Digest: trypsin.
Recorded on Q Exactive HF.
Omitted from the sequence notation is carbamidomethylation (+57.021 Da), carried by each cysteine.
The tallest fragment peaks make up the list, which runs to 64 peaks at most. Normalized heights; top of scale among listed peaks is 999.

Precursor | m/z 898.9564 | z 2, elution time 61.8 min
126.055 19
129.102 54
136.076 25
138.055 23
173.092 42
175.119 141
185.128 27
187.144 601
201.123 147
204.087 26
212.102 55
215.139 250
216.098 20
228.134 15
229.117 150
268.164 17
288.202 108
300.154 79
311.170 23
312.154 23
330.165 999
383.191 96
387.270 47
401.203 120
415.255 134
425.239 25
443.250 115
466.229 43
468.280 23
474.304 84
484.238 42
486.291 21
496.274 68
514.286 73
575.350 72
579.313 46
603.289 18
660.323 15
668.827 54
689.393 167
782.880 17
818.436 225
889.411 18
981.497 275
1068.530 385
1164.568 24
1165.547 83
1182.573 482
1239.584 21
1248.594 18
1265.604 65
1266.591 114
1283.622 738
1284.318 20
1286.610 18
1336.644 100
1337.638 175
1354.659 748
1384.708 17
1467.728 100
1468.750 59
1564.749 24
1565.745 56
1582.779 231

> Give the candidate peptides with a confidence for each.
1) TIDIATNSYENTSVLR - very high, 99%

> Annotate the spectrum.
ion	m/z
immonium Y	136.076
int. AT	173.092
y1	175.119
int. IA	185.128
a2	187.144
int. ID-CO	201.123
b2	215.139
int. TN	216.098
int. ID	229.117
y2	288.202
int. DIA	300.154
b3-H2O	312.154
b3	330.165
y3	387.270
int. DIAT	401.203
a4	415.255
b4-H2O	425.239
b4	443.250
y4	474.304
a5	486.291
b5-H2O	496.274
b5	514.286
y5	575.350
y12-H2O 2+	668.827
y6	689.393
y14-H2O 2+	782.880
y7	818.436
y8	981.497
y9	1068.530
y10-H2O	1164.568
y10-NH3	1165.547
y10	1182.573
y11-H2O	1265.604
y11-NH3	1266.591
y11	1283.622
y12-H2O	1336.644
y12-NH3	1337.638
y12	1354.659
y14-H2O	1564.749
y14-NH3	1565.745
y14	1582.779

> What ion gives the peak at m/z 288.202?
That peak, m/z 288.202, is y2: the last 2 residues (LR), charge 1+.

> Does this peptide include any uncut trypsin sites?
Missed cleavages: none.